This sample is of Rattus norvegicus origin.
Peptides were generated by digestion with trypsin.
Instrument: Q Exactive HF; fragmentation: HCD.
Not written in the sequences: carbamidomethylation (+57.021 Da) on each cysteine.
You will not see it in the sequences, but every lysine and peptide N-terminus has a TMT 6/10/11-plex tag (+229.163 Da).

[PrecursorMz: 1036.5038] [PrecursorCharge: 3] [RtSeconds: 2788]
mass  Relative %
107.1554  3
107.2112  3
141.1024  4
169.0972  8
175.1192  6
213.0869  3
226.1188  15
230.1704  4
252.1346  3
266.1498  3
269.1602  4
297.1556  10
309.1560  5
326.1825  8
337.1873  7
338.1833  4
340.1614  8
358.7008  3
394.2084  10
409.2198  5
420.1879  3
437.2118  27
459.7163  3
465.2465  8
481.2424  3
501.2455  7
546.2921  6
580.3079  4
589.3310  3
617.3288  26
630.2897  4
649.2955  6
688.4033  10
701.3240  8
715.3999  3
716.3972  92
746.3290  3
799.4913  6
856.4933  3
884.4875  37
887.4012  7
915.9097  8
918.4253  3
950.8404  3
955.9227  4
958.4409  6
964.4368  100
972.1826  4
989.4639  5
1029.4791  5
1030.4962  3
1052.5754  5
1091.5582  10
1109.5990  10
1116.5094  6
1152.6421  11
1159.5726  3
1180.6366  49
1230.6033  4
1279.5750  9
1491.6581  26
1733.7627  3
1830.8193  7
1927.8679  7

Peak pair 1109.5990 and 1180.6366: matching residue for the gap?
The two peaks differ by 71.0376; this matches alanine (A), residue mass 71.0371.

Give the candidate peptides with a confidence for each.
MGQAVPAPAGAPPGGQPDYSAAWAEYYR 99%

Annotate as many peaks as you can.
{"y1": 175.12, "y2": 338.18, "y3": 501.25, "y4": 630.29, "y5": 701.32, "y6": 887.40, "y7": 958.44, "y8": 1029.48, "y9": 1116.51, "y10": 1279.58, "y12": 1491.66, "y12^2": 746.33, "y15": 1733.76, "y16": 1830.82, "y16^2": 915.91, "y17": 1927.87, "y17^2": 964.44, "b3": 546.29, "b4": 617.33, "b5": 716.40, "b7": 884.49, "b9": 1052.58, "b10": 1109.60, "b11": 1180.64, "y17-NH3^2": 955.92, "a4": 589.33, "a5": 688.40, "a7": 856.49, "a11": 1152.64, "precursor-H2O^3": 1030.50, "internal PA-CO": 141.10, "internal PA": 169.10, "internal PD": 213.09, "internal QP": 226.12, "internal PPG": 252.13, "internal PAP": 266.15, "internal APAG": 297.16, "internal PPGG": 309.16, "internal PAPA": 337.19, "internal PGGQ": 340.16, "internal PAPAG": 394.21, "internal PPGGQ": 437.21, "internal PAPAGA": 465.25, "tag ion": 230.17}

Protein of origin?
Far upstream element-binding protein 1 (Fubp1, Q32PX7), residues 588 to 615.

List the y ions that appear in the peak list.
y1, y2, y3, y4, y5, y6, y7, y8, y9, y10, y12, y15, y16 and y17.

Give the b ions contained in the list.
b3, b4, b5, b7, b9, b10 and b11.